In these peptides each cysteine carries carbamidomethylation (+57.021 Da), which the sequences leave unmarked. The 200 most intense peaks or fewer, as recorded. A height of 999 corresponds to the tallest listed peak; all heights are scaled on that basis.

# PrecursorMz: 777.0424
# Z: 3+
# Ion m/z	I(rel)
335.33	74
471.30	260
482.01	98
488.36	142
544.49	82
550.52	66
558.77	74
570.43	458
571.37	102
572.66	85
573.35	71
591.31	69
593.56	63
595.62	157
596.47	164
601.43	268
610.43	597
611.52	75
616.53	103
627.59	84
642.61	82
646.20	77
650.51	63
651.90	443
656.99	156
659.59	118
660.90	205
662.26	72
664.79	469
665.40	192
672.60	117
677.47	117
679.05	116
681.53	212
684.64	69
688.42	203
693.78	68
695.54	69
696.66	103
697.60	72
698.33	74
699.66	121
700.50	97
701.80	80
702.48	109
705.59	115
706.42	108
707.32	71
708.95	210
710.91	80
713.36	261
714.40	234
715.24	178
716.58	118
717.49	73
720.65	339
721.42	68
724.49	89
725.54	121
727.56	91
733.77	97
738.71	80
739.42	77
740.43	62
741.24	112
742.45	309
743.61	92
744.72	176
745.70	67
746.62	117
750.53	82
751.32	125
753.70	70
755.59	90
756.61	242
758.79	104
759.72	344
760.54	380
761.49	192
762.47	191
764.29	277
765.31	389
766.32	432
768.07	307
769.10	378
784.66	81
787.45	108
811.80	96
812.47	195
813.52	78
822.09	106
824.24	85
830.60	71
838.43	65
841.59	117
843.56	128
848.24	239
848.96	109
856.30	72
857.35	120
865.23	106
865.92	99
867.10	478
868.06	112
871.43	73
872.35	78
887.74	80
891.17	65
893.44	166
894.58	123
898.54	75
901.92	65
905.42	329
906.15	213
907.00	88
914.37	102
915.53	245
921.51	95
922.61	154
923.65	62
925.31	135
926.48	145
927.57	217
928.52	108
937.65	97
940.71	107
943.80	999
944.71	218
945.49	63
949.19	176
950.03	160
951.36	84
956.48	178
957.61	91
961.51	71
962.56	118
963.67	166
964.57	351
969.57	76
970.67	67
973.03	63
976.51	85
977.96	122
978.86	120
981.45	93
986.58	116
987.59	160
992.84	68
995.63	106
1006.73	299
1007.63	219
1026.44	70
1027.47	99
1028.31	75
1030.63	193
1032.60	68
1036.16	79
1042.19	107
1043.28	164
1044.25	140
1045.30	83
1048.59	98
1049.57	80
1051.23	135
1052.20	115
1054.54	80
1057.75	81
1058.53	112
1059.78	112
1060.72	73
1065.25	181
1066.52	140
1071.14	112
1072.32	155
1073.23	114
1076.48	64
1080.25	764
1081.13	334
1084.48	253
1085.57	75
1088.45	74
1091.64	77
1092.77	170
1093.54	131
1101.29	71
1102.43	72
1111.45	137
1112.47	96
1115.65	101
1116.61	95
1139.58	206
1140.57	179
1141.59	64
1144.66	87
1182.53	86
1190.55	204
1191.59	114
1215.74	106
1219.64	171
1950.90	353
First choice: VAFDSDGDRLNPDYYIQNVK
Confidence: 99%
Could also be: n/a
PTMs: none | Elemental formula: C103H153N27O35 | Monoisotopic mass: 2328.1022 Da | Explained intensity: 17% | Bonds covered: 12 of 19 | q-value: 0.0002 | Neutral mass: 2328.105 Da | Order taken from the database: G7-L10, P12-D13, Q17-K20
Annotation:
y4-NH3 471.30
y4 488.36
y9^2 570.43
y5 601.43
y10^2 627.59
b13^2 701.80
y18^3 720.65
y6 764.29
y14^2 848.24
y15^2 905.42
b16^2 921.51
y7 927.57
y7 iso1 928.52
y16^2 949.19
y17^2 1006.73
b10 1076.48
y18^2 1080.25
y19^2 1115.65
y9 1139.58
y9 iso1 1140.57
b11 1190.55
b11 iso1 1191.59

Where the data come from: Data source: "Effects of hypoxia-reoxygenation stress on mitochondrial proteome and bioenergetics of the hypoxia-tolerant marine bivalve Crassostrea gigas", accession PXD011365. The origin of the sample is Magallana gigas. Sample details: material: gill mitochondria; extract: phosphoprotein-enriched mitochondrial proteins. Proteolysis was carried out with trypsin. Expect fragment mass errors of up to 0.5 m/z.